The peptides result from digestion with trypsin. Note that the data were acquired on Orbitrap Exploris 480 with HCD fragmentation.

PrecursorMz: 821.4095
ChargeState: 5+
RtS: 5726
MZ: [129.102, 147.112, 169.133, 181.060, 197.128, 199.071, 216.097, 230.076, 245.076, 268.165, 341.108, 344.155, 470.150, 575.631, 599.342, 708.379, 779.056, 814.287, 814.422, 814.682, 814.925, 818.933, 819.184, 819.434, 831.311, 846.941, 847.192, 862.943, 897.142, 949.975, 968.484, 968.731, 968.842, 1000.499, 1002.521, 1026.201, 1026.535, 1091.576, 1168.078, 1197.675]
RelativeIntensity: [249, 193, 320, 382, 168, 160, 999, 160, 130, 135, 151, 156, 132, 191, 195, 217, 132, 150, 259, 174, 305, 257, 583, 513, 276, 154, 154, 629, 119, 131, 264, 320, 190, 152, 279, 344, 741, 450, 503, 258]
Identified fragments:
m/z 147.112: y1
m/z 1197.675: y9
m/z 599.342: y9++
m/z 708.379: y11++
m/z 814.422: y13++
m/z 862.943: y14++
m/z 575.631: y14+++
m/z 949.975: y16++
m/z 1000.499: y17++
m/z 1168.078: y20++
m/z 779.056: y20+++
m/z 897.142: y23+++
m/z 968.842: y25+++
m/z 1002.521: y26+++
m/z 1026.201: y27+++
m/z 1091.576: y29+++
m/z 216.097: b2
m/z 344.155: b3
m/z 831.311: b7
m/z 129.102: y1-H2O
m/z 199.071: b2-NH3
m/z 814.287: b7-NH3
m/z 169.133: internal-PV-CO
m/z 197.128: internal-PV
m/z 230.076: internal-ND
m/z 245.076: internal-DE
m/z 268.165: internal-PVA
m/z 814.925: y13++ iso1
m/z 1026.535: y27+++ iso1
Peptide: SQQNDEEPVATSQLLKPHTTSSPPDMSPFFLRQYVK
Confidence in the match: 90%
Modifications: none
Molecular formula: C181H280N48O59S
Mass error: +0.1 ppm
Matched intensity: 73%
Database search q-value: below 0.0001
Measured neutral mass: 4102.011 Da
Order not shown by the fragments: S1-Q2, N4-E7, P8-V9, S12-Q13, L14-K16, P17-T19, P24-D25, M26-S27, P28-V35